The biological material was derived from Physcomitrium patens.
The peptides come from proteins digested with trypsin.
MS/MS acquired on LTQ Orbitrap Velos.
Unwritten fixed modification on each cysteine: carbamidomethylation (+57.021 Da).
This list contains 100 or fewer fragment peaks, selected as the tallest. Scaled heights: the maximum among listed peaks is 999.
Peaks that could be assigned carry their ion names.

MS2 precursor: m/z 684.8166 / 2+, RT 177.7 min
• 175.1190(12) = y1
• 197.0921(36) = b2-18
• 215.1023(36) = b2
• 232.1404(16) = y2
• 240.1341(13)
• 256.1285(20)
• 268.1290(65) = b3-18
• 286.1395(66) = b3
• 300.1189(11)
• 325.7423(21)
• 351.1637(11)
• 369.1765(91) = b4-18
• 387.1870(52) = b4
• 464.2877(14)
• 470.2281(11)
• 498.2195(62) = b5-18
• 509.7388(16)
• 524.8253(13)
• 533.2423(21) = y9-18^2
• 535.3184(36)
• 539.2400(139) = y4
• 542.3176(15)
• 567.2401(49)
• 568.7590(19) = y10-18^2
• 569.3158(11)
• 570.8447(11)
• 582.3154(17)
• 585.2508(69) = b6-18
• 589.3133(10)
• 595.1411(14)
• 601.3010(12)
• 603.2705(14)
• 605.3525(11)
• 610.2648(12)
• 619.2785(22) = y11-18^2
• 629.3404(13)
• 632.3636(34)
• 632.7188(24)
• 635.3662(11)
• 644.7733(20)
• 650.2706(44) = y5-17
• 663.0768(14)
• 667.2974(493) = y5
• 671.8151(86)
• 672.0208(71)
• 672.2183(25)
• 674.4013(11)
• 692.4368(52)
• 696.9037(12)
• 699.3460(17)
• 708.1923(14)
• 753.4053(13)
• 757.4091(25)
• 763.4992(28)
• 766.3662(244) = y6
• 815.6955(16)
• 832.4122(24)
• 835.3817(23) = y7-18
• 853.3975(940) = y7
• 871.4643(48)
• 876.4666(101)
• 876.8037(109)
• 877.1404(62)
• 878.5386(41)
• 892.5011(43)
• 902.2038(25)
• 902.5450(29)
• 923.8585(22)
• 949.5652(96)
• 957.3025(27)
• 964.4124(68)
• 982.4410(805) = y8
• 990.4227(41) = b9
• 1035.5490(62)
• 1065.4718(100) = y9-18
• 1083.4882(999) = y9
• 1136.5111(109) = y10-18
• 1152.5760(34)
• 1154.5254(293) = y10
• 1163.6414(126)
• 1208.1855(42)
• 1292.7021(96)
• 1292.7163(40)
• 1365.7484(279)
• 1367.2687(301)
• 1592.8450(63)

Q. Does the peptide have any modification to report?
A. Yes, modified as follows: acetylation on the N-terminus.

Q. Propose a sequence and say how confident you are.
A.
- (ac)-ATATESVQCFGR (99%)